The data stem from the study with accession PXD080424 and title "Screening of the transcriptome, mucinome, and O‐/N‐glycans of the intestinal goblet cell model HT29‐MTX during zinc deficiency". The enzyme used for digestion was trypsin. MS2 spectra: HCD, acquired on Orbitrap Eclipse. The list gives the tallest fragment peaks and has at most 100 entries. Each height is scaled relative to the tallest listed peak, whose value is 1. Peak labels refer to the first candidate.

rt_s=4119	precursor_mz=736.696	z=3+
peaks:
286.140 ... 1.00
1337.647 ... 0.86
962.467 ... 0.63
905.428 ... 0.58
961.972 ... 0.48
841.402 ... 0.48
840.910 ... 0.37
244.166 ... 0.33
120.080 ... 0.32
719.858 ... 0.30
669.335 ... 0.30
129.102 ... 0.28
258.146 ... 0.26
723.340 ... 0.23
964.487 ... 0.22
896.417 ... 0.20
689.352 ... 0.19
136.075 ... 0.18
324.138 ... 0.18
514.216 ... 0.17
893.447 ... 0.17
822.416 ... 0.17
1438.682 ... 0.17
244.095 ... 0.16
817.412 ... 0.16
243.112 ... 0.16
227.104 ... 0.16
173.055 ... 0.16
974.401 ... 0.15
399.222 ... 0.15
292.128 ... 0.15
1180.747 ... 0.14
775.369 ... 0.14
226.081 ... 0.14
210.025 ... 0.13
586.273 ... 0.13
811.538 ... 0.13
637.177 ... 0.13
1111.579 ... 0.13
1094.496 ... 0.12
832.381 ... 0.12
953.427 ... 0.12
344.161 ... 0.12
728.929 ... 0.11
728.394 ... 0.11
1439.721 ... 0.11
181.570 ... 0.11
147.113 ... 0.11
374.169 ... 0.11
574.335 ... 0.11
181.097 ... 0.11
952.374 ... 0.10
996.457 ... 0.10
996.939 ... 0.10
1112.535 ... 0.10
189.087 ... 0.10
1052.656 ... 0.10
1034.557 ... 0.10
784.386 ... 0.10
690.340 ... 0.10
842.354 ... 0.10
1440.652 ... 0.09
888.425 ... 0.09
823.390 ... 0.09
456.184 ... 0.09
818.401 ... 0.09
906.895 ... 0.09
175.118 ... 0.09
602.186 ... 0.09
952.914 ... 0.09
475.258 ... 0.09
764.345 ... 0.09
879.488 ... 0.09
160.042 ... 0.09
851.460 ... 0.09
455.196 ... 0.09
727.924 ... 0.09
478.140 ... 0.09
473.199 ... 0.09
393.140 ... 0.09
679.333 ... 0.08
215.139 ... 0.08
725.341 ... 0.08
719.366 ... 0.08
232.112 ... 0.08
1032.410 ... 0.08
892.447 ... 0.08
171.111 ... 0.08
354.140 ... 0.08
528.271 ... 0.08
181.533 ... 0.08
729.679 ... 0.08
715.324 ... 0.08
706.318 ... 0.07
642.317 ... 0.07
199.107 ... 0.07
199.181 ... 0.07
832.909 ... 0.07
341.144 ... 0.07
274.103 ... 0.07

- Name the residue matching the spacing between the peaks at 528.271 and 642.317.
  The gap is 114.046, which matches asparagine (N), residue mass 114.043.

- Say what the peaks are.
  y1 +K: 147.11
y2 +P: 244.17
y5 +VCK: 574.34
y6 +D: 689.35
y7 +Q: 817.41
y8 +F: 964.49
y9 +F: 1111.58
y11 +PE: 1337.65
y11++: 669.34
y12 +T: 1438.68
y12++: 719.86
y14++ +NQ: 840.91
y15++ +E: 905.43
y16++ +L: 961.97
b2 +DG: 173.06
b3 +L: 286.14
b4 +L: 399.22
b5 +E: 528.27
b6 +N: 642.32
y1-H2O: 129.10
y13-NH3++: 775.37
y14-NH3++: 832.38
y15-H2O++: 896.42
a3: 258.15
internal GL: 171.11
internal TP-H2O: 181.10
internal TP: 199.11
internal EN-H2O: 226.08
internal PE: 227.10
internal CK: 232.11
internal EN: 244.10
internal PEF: 374.17
internal ENQT: 473.20
F immonium: 120.08
y16++ iso1: 962.47

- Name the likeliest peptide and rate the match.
  DGLLENQTPEFFQDVCKPK
Certainty: near certain, 99%

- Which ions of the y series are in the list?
  y1, y2, y5, y6, y7, y8, y9, y11, y12, y14, y15 and y16.

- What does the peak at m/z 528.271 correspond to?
  At m/z 528.271 the ion is b5, which denotes the first 5 residues (DGLLE), charge 1+.